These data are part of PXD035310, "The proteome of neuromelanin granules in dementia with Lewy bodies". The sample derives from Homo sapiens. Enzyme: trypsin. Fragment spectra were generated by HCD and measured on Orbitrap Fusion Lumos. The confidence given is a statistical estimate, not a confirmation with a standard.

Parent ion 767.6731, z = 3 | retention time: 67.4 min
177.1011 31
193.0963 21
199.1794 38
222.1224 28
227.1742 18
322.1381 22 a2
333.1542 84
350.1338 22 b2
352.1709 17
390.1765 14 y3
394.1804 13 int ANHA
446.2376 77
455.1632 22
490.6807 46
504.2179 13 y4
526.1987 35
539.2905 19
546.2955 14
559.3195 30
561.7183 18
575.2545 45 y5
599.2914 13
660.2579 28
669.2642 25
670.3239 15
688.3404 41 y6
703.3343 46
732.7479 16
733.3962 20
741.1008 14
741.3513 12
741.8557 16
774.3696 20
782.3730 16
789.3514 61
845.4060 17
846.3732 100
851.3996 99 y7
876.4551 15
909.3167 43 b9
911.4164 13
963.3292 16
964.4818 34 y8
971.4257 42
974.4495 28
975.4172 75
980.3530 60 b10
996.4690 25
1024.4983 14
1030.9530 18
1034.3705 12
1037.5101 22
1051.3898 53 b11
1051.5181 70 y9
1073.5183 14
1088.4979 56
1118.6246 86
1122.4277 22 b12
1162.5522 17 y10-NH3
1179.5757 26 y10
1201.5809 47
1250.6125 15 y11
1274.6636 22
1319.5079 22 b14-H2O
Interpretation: YE(cam)GSGEDGGAAAQSLYIANHAY - less likely; else YEGSGED(cam)GGAAAQSLYIANHAY - less likely; else YEGSGE(cam)DGGAAAQSLYIANHAY - less likely
Neutral mass: 2299.997 Da